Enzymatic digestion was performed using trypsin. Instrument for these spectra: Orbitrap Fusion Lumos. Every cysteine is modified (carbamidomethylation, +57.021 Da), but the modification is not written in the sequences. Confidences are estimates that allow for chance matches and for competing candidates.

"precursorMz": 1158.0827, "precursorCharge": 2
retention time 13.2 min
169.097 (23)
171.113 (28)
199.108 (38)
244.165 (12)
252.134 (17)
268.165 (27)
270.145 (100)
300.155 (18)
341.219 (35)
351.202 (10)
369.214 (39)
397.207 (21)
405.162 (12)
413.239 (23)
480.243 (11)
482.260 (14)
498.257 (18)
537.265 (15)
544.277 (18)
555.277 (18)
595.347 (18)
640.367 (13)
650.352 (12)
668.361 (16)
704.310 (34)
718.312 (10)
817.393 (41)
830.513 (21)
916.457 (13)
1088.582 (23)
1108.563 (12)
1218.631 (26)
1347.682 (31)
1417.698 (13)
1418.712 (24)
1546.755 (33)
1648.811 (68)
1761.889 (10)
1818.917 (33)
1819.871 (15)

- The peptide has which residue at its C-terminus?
  It is lysine (K).

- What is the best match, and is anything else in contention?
  TPAVEGLTEAEEEELRAELTK - high

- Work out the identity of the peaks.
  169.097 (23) int PA
171.113 (28) a2
199.108 (38) b2
244.165 (12) unknown
252.134 (17) b3-H2O
268.165 (27) int PAV
270.145 (100) b3
300.155 (18) int AVE
341.219 (35) a4
351.202 (10) b4-H2O
369.214 (39) b4
397.207 (21) int PAVE
405.162 (12) unknown
413.239 (23) unknown
480.243 (11) b5-H2O
482.260 (14) unknown
498.257 (18) b5
537.265 (15) b6-H2O
544.277 (18) unknown
555.277 (18) b6
595.347 (18) unknown
640.367 (13) a7
650.352 (12) b7-H2O
668.361 (16) b7
704.310 (34) unknown
718.312 (10) unknown
817.393 (41) unknown
830.513 (21) y7
916.457 (13) unknown
1088.582 (23) y9
1108.563 (12) unknown
1218.631 (26) unknown
1347.682 (31) unknown
1417.698 (13) y12
1418.712 (24) unknown
1546.755 (33) y13
1648.811 (68) unknown
1761.889 (10) unknown
1818.917 (33) unknown
1819.871 (15) unknown

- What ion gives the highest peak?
  m/z: 270.145 | Ion: b3 | Description: the first 3 residues (TPA), charge 1+

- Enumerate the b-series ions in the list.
  b2, b3, b4, b5, b6 and b7.